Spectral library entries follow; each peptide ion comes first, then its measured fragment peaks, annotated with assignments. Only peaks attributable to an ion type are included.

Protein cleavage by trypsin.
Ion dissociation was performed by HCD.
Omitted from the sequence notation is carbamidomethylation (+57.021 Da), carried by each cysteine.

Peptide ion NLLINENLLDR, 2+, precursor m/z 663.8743
158.0930[3] <y1-NH3>
175.1192[39] <y1>
199.1807[11] <int. LL-CO>
200.1397[100] <a2>
211.1081[5] <b2-NH3>
216.0986[3] <int. NE-CO>
227.1761[5] <int. LL>
228.1347[56] <b2>
244.0946[3] <int. NE>
290.1473[3] <y2>
323.2105[6] <b3-H2O>
324.1918[4] <b3-NH3>
341.2187[46] <b3>
403.2307[6] <y3>
471.2217[3] <int. INEN>
516.3176[5] <y4>
759.4008[9] <y6>
855.4284[3] <y7-H2O>
856.4159[8] <y7-NH3>
873.4444[79] <y7>
969.4971[5] <y8-NH3>
986.5295[82] <y8>
1082.5929[3] <y9-NH3>
1099.6228[53] <y9>
Reliability: 0.99